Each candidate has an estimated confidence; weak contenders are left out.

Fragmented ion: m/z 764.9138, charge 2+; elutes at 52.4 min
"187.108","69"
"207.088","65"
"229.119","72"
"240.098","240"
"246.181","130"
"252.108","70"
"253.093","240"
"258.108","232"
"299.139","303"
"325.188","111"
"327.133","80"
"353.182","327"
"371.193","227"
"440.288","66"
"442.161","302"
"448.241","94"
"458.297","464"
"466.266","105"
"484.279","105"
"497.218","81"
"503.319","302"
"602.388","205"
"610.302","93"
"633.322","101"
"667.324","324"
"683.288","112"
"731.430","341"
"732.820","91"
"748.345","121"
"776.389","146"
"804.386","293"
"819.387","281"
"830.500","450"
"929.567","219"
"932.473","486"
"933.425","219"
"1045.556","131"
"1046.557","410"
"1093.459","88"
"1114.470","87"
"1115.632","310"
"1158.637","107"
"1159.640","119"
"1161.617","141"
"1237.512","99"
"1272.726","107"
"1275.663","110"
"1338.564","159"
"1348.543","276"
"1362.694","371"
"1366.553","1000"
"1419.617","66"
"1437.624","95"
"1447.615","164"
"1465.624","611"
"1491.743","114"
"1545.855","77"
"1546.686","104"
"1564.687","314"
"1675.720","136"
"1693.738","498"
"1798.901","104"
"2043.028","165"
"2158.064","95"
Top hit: EQLLIIADNATAEK (0.99)
Modifications: none
Chemical formula: C66H113N17O24
Precursor mass error: -0.9 ppm
Matched intensity: 20%
Backbone bonds with an ion: 8 of 13
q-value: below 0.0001
Order taken from the database: E1-Q2, N9-A10, T11-K14
Identified fragments: 240.10 = b2-H2O, 258.11 = b2, 353.18 = b3-H2O, 371.19 = b3, 448.24 = y4, 466.27 = b4-H2O, 484.28 = b4, 633.32 = y6, 748.35 = y7, 819.39 = y8, 932.47 = y9, 1045.56 = y10, 1158.64 = y11, 1159.64 = y11 13C
Looks chimeric with: HNMILGHESC[+57.0215]GEVVEVGSLVK (3+), giving 246.18 = y2, 252.11 = b2, 503.32 = y5, 602.39 = y6, 731.43 = y7, 830.50 = y8, 929.57 = y9, 1115.63 = y11, 1275.66 = y12, 1362.69 = y13, 1491.74 = y14, 1798.90 = y17, 2043.03 = y19

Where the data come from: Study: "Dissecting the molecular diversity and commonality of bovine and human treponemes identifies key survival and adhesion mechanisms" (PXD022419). The sample: organism: Treponema phagedenis; material: cell pellet. The sample was digested using trypsin. Data were collected on Q Exactive.